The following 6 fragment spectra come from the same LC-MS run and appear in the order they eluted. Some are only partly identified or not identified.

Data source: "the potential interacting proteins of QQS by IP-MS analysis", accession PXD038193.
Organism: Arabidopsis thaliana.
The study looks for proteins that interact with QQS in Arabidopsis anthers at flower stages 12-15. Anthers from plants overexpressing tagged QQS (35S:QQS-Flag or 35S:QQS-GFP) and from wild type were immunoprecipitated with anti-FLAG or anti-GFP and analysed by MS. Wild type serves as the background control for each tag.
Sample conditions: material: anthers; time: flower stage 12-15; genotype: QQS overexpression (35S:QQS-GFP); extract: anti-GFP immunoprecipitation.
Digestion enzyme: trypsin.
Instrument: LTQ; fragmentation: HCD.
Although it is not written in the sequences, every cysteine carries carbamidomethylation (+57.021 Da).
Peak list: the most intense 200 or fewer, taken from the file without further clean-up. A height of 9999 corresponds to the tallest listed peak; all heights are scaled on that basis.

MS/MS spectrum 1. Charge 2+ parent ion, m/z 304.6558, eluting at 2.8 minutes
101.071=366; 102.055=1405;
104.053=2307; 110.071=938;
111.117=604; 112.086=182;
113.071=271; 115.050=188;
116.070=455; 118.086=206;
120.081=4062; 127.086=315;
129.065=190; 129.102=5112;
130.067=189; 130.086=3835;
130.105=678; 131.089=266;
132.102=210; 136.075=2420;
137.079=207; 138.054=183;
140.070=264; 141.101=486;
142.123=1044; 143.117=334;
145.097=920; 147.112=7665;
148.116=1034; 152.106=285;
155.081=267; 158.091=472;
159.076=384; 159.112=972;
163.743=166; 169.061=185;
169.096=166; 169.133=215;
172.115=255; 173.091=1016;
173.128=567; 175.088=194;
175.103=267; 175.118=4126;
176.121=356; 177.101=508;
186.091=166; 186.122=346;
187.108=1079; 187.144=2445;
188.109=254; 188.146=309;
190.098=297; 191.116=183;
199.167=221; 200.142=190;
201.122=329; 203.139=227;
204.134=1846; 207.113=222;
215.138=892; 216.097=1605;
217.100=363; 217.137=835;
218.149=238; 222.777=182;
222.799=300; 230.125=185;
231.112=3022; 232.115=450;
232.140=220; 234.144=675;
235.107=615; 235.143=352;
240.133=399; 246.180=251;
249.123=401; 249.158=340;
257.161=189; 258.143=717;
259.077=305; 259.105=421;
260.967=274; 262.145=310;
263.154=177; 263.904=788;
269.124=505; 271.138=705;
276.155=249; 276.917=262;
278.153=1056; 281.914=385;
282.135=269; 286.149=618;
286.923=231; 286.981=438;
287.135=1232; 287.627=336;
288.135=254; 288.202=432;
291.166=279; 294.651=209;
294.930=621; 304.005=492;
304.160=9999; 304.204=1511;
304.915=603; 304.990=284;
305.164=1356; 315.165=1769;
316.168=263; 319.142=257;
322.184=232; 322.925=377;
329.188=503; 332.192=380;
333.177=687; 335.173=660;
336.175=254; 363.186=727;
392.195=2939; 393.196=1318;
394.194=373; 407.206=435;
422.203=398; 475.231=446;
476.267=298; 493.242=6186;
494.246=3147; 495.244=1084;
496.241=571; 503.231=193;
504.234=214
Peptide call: unassigned

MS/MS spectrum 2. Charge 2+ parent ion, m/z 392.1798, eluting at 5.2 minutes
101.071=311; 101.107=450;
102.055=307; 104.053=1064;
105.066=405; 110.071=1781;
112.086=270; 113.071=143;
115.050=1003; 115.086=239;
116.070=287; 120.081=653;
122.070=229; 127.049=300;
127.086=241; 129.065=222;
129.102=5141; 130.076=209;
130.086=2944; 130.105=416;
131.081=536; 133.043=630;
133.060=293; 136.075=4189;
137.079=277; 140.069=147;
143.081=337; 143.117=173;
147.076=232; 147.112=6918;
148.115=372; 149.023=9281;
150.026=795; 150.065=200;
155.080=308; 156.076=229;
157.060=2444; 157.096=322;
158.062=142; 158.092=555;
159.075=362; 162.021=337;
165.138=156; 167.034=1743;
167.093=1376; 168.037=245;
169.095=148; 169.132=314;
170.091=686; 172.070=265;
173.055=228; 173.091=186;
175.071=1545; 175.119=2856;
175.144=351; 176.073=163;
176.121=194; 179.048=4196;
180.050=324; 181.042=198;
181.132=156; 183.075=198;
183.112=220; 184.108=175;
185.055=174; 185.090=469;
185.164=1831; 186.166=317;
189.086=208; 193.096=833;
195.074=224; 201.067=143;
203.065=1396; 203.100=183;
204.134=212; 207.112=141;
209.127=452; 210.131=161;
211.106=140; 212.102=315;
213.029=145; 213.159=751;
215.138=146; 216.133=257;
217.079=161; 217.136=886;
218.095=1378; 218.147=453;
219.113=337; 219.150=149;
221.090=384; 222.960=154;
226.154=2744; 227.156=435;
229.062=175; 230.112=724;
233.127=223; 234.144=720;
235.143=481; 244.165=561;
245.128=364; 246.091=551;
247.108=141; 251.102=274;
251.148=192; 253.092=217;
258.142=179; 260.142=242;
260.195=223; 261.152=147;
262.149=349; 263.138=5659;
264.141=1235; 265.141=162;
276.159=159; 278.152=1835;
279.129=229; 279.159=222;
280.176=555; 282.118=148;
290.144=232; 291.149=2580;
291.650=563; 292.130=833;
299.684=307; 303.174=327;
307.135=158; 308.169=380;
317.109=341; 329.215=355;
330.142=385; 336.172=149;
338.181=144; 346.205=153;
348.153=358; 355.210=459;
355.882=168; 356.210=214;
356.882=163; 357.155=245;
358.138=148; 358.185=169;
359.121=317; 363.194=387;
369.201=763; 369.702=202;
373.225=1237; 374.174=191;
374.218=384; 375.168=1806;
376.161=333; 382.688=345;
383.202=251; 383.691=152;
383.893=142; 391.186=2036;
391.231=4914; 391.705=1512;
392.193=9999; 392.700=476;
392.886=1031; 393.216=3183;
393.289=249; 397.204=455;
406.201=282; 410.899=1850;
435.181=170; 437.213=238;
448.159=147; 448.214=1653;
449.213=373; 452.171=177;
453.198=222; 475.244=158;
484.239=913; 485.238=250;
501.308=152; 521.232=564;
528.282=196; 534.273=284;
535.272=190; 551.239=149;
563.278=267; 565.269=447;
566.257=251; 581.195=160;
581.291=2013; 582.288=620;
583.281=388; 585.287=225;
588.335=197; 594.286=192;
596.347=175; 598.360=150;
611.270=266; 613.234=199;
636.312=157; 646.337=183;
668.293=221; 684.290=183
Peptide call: SDPSYSK
Conf.: likely
Other contenders: none in contention
Peaks accounted for: y1 147.11, y2 234.14, y3 397.20, y4 484.24, y5 581.29, y5^2 291.15, b2 203.07, y1-H2O 129.10, y1-NH3 130.09, y2-H2O 216.13, y5-H2O 563.28, b2-H2O 185.06, a2 175.07, internal-PSY-H2O 330.14, internal-PSY 348.15, imm(K) 101.11, imm(Y) 136.08, y1-H2O isotope 130.11, imm(Y) isotope 137.08, y1 isotope 148.12, a2 isotope 176.07, y5^2 isotope 291.65, y4 isotope 485.24

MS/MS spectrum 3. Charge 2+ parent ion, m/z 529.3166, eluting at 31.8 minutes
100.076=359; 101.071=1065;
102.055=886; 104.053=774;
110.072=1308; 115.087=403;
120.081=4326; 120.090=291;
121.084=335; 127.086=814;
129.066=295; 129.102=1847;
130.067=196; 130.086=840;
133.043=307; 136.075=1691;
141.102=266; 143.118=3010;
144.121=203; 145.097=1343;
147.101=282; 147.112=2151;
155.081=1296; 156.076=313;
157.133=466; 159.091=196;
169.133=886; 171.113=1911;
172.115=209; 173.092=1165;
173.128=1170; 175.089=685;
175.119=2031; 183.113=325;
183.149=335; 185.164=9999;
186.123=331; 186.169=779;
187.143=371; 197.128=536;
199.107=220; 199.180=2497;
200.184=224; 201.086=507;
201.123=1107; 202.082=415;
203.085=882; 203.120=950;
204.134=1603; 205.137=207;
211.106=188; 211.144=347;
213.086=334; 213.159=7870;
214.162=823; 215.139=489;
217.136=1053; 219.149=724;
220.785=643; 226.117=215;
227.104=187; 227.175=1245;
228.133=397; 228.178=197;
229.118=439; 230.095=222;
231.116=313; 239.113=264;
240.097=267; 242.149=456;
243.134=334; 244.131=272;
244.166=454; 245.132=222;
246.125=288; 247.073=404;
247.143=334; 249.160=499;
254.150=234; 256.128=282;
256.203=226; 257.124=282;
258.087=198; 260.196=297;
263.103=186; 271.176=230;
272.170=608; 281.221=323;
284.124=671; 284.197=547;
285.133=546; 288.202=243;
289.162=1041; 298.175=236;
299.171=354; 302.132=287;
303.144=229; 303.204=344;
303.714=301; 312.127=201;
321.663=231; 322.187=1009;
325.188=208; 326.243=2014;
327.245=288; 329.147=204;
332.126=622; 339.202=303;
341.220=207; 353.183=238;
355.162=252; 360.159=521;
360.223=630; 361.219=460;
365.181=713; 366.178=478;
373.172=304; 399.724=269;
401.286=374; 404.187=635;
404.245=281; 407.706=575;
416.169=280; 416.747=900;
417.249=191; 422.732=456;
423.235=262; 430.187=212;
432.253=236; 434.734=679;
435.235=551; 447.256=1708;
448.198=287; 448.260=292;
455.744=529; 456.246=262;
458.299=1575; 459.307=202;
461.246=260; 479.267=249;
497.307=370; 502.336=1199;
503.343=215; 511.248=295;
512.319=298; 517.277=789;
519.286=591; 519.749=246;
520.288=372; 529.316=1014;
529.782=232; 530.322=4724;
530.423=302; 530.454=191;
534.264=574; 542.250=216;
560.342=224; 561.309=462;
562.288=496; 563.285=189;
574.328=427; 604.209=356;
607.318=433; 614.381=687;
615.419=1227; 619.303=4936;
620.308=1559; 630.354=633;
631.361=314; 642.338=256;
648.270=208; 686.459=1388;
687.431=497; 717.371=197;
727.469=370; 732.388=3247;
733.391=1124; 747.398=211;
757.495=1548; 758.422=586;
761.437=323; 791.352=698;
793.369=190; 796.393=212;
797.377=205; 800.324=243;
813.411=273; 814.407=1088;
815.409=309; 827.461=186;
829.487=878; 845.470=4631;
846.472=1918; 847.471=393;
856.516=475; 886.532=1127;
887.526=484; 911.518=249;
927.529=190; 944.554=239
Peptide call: no peptide assigned

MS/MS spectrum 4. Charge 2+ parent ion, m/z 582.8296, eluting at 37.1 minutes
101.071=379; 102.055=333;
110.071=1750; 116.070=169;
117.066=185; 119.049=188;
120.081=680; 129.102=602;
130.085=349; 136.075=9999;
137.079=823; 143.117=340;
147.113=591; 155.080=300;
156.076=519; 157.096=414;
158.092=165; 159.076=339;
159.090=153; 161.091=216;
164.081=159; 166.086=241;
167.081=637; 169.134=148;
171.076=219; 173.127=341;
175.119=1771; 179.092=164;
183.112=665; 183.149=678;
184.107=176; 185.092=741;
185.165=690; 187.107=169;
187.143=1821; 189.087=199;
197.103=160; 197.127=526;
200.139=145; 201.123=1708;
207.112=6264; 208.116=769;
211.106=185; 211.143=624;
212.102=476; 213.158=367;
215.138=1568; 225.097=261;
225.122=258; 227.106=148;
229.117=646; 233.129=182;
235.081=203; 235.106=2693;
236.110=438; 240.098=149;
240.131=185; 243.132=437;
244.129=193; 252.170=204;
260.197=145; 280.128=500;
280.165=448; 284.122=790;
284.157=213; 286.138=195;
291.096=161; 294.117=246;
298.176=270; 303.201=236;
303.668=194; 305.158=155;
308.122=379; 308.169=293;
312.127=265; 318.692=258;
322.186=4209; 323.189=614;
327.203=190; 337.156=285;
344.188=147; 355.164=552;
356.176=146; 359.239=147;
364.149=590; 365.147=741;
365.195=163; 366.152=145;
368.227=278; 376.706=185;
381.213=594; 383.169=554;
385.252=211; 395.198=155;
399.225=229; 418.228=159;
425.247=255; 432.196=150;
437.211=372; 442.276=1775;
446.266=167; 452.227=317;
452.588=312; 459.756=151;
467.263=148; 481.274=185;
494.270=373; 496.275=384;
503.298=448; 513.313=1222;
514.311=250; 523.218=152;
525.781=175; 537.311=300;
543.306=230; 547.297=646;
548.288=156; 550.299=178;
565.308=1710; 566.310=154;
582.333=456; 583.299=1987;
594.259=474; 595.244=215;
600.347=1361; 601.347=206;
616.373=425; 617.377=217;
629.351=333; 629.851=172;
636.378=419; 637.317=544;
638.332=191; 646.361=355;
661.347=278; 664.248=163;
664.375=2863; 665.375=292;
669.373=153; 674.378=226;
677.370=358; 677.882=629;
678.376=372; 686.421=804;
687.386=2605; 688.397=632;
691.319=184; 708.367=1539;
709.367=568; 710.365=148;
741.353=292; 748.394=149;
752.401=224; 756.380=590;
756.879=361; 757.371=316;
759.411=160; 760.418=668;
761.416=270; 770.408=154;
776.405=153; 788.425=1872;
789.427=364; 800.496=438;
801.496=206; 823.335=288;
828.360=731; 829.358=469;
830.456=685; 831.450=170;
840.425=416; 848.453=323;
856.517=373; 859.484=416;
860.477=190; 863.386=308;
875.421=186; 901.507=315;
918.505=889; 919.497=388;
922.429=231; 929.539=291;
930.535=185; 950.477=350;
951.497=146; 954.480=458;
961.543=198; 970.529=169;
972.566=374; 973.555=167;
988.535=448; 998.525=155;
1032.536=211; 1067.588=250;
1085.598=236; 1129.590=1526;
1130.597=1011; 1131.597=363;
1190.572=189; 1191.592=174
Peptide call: no peptide assigned
Seems to contain ions of: VAHGSLVPSLTSSAGPLR (3+, m/z 583.66): y1 175.12, b4 365.20, y4 442.28, b5 452.23, y5 513.31, b6 565.31, y6 600.35, b7 664.38, y8 788.43, y9 901.51, b10 961.54, y11 1085.60

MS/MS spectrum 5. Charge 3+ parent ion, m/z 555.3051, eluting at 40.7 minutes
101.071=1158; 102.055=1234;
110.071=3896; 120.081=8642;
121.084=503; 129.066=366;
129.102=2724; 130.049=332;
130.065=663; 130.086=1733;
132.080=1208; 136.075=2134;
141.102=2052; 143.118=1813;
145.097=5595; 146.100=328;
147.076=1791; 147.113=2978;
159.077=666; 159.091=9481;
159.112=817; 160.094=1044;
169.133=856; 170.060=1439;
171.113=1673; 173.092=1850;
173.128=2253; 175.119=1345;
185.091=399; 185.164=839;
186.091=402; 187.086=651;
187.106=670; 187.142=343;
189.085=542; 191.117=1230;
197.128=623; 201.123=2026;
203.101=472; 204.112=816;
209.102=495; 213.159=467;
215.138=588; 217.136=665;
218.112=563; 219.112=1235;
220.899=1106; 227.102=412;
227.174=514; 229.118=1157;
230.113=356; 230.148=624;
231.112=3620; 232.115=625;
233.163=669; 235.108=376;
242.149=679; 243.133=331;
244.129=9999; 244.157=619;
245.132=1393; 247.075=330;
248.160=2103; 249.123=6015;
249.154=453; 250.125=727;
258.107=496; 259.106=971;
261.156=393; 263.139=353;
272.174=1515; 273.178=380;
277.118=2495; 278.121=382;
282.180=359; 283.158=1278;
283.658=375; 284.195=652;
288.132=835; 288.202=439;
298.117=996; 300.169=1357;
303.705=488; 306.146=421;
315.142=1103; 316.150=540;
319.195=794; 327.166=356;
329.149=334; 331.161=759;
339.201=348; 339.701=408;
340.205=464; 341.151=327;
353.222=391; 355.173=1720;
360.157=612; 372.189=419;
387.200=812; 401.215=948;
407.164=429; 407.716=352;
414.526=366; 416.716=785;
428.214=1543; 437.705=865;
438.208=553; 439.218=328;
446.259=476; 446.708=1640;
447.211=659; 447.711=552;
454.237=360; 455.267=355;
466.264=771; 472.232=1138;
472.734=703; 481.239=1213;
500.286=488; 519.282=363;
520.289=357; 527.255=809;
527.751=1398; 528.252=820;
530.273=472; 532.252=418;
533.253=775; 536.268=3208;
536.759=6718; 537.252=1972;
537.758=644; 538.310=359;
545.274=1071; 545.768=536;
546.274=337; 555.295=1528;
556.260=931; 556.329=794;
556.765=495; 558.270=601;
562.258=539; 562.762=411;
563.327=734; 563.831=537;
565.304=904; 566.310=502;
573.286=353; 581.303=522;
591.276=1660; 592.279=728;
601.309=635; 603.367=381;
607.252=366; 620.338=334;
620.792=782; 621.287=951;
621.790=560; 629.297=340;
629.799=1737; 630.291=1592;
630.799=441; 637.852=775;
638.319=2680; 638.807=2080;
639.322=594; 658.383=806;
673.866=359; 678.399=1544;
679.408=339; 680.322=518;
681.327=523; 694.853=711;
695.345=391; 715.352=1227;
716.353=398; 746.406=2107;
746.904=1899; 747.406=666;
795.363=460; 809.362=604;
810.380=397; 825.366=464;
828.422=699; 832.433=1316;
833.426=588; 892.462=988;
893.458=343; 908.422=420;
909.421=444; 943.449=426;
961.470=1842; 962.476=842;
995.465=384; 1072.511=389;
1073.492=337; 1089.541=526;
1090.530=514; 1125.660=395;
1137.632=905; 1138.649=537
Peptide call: no reliable match

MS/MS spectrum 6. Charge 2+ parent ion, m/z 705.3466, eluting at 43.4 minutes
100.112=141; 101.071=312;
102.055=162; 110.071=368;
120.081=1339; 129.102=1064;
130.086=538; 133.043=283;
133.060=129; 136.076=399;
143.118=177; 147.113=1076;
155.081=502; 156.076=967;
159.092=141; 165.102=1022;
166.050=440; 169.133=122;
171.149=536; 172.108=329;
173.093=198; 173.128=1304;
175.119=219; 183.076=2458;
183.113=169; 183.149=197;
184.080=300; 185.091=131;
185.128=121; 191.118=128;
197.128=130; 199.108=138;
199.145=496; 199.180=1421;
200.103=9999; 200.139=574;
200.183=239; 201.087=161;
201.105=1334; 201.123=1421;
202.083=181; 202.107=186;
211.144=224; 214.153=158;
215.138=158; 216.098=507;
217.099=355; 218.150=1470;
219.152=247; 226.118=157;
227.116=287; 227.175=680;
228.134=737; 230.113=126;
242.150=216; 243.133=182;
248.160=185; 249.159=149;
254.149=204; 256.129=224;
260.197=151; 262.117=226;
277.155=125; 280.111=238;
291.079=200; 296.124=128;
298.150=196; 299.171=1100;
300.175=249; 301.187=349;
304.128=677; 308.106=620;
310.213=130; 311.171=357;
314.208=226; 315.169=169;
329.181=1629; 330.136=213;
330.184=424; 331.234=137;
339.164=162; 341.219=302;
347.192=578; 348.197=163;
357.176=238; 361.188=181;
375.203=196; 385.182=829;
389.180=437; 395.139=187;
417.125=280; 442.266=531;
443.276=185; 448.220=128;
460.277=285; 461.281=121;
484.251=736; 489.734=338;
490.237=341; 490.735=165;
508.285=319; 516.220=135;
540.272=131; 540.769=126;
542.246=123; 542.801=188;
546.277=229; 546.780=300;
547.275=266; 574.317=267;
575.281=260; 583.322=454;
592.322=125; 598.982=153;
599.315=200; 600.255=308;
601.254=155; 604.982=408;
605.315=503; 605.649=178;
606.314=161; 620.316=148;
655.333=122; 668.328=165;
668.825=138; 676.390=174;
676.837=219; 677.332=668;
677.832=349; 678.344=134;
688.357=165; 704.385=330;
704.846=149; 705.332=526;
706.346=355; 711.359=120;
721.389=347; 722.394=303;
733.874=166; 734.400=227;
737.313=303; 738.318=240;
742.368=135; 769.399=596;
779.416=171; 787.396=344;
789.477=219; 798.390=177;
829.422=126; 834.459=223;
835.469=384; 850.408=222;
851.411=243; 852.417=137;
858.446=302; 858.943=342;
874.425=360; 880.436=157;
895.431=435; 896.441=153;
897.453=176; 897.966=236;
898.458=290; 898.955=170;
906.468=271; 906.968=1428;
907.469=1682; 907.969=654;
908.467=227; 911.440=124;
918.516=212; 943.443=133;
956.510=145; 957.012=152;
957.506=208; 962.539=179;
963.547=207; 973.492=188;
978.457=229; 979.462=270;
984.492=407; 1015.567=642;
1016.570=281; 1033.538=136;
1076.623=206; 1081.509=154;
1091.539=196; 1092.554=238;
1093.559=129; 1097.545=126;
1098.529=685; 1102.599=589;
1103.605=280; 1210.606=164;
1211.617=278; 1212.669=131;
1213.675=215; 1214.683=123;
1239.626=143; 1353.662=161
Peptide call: FCSPELSDIITK
Conf.: possible
Other contenders: none in contention
Peaks accounted for: y1 147.11, y2 248.16, y6 676.39, y7 789.48, y8 918.52, y9 1015.57, y9^2 508.29, y10 1102.60, b2 308.11, b3 395.14, y1-H2O 129.10, y1-NH3 130.09, y10-H2O^2 542.80, a2 280.11, imm(E) 102.06, imm(F) 120.08, imm(C(cam)) 133.04, y9 isotope 1016.57, y10 isotope 1103.61
Probable second peptide in the scan: AQVPGTTQDHLQIFNIEAK (3+, m/z 704.04): b2 200.10, y2 218.15, b3 299.17, y3 347.19, y4 460.28, y5 574.32, y6 721.39, y10 1212.67